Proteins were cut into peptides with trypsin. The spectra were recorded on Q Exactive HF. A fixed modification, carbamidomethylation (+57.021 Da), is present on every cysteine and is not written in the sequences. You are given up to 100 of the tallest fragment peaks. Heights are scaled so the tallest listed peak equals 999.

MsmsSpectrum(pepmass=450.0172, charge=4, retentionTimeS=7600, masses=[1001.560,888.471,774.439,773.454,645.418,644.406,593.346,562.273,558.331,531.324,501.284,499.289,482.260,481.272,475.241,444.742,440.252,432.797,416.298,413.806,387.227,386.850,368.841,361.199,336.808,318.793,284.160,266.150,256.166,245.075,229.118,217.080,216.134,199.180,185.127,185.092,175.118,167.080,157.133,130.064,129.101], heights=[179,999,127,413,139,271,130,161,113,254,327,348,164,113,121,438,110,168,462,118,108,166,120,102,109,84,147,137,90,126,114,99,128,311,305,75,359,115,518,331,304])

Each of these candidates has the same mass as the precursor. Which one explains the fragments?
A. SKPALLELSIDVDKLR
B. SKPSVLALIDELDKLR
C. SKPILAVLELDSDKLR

Pick B, SKPSVLALIDELDKLR. Count of matched b and y ions: 4 for A, 13 for B and 4 for C.

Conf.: secure
Annotated peaks: 175.12 = y1, 416.30 = y3, 531.32 = y4, 644.41 = y5, 773.45 = y6, 387.23 = y6++, 888.47 = y7, 444.74 = y7++, 1001.56 = y8, 501.28 = y8++, 593.35 = y10++, 216.13 = b2, 499.29 = b5, 481.27 = b5-H2O, 482.26 = b5-NH3, 157.13 = internal LA-CO, 167.08 = internal PS-H2O, 185.09 = internal PS, 185.13 = internal LA, 217.08 = internal DE-CO, 229.12 = internal ID, 245.08 = internal DE, 266.15 = internal PSV-H2O, 284.16 = internal PSV